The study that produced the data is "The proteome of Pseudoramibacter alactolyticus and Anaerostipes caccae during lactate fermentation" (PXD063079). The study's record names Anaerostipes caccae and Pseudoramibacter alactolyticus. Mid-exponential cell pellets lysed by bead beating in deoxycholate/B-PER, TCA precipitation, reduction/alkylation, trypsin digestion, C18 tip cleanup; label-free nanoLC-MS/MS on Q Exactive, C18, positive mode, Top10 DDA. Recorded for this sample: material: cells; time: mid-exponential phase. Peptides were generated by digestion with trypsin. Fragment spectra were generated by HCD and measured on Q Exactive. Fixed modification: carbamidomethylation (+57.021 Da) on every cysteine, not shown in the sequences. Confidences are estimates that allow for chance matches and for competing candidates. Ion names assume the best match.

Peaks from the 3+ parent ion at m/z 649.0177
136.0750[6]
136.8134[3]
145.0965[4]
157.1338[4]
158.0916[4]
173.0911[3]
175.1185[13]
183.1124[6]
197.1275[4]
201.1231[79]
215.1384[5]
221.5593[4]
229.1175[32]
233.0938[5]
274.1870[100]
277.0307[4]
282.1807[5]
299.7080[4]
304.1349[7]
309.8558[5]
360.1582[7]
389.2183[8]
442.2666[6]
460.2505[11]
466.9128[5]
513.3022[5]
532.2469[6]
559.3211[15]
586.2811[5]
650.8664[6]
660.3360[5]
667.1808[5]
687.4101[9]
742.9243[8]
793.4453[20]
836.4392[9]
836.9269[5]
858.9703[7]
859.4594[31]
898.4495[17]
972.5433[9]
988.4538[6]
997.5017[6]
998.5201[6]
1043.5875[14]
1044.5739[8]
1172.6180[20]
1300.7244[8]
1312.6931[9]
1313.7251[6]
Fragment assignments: 274.1870: y2, 201.1231: a2, 229.1175: b2, 859.4594: y8, 793.4453: y15++, 1172.6180: y11, 559.3211: y5, 1043.5875: y10, 175.1185: y1, 460.2505: y4, 972.5433: y9, 687.4101: y6, 836.4392: b16++, 742.9243: y14++, 1300.7244: y12, 389.2183: y3, 360.1582: b3, 858.9703: y16++, 304.1349: int MTA, 442.2666: int AIKE, 532.2469: b5, 650.8664: y12++, 233.0938: int MT, 145.0965: int TA-CO, 158.0916: y1-NH3, 173.0911: int TA
Best hit: DLMTAIKEALGDKVADVR
Chance of being right: 0.99
Mass error: -1.9 ppm; Matched intensity: 76%; Observed mass: 1944.031 Da